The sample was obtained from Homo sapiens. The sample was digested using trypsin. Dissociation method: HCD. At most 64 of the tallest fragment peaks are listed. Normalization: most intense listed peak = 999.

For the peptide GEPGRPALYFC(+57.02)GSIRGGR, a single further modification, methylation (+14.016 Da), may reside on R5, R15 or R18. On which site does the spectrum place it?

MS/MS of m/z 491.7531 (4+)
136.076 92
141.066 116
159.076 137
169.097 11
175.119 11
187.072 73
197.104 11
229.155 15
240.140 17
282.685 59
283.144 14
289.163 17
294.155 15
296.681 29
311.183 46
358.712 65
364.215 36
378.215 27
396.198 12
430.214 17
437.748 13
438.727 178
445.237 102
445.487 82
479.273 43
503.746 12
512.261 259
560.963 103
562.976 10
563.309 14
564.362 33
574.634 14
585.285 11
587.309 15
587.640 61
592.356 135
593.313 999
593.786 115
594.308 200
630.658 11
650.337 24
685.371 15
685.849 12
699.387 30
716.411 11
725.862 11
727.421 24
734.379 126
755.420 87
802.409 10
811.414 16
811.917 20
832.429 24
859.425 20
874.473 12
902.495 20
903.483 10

The modification sits at R15, so the peptide is GEPGRPALYFC(+57.02)GSIR(+14.02)GGR. y1 at 175.119 and y3 at 289.163: consistent with R15, not with R18. The site that agrees with y8^2 at 438.727, y9^2 at 512.261 and y13^2 at 734.379 is R15 and not R5.

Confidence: high
Annotation: {"593.31": "y16^3", "512.26": "y9^2", "438.73": "y8^2", "159.08": "a2", "592.36": "PGRPAL internal", "734.38": "y13^2", "593.79": "y10^2", "560.96": "y15^3", "445.24": "y16^4", "136.08": "imm Y", "445.49": "y16^4 13C", "187.07": "b2", "358.71": "y7^2", "311.18": "PGR internal", "479.27": "PGRPA internal", "699.39": "y7-NH3", "832.43": "y15-NH3^2", "650.34": "y11^2", "859.43": "y8-NH3", "430.21": "y8-NH3^2", "289.16": "y3", "503.75": "y9-NH3^2", "685.85": "y12^2", "396.20": "y10^3", "175.12": "y1", "716.41": "y7", "725.86": "y13-NH3^2", "585.29": "y10-NH3^2", "169.10": "PA internal"}